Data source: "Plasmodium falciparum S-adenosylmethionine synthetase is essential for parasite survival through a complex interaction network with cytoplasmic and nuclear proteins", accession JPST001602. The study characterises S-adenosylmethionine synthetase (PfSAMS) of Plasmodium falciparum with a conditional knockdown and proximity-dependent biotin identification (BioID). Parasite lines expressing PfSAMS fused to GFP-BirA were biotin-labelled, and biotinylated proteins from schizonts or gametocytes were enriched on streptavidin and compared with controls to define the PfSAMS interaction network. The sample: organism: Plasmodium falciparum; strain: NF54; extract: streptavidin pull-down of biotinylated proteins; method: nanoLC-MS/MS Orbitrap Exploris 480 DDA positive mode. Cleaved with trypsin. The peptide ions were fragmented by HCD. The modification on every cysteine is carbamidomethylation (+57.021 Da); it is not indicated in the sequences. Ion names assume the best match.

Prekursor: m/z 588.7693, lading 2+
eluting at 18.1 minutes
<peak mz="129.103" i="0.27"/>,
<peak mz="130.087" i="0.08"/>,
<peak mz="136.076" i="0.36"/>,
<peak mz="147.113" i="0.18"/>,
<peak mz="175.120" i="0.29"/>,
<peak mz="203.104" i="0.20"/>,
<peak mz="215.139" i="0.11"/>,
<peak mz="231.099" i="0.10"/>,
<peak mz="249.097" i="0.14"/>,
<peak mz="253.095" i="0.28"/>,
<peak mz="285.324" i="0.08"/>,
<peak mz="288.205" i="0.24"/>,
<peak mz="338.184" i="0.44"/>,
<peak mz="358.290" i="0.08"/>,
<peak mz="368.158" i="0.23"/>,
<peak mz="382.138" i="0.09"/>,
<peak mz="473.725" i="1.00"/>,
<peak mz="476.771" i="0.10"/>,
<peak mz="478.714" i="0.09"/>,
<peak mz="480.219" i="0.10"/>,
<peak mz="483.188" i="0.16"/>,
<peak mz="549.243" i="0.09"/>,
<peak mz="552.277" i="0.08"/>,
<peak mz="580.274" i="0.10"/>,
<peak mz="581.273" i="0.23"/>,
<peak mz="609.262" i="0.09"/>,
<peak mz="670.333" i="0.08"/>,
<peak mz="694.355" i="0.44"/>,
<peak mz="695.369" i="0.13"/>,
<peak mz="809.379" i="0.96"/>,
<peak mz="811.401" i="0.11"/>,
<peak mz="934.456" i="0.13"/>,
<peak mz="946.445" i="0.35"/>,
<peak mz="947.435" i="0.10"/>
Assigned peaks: 175.120 is y1, 338.184 is y2, 581.273 is y4, 694.355 is y5, 809.379 is y6, 946.445 is y7, 473.725 is y7 2+, 231.099 is b2, 368.158 is b3, 483.188 is b4, 203.104 is a2, 253.095 is int HD, 382.138 is int EHD, 480.219 is int HDIN, 136.076 is immonium Y
Sequences that fit: {"TEHDINEYR": "firm"}
Modified residues: none
Theoretical neutral mass: 1175.5207 Da
Error: +2.8 ppm
Bond coverage: 6 of 8
Measured neutral mass: 1175.524 Da
Residues the ladder does not order: T1-E2, N6-E7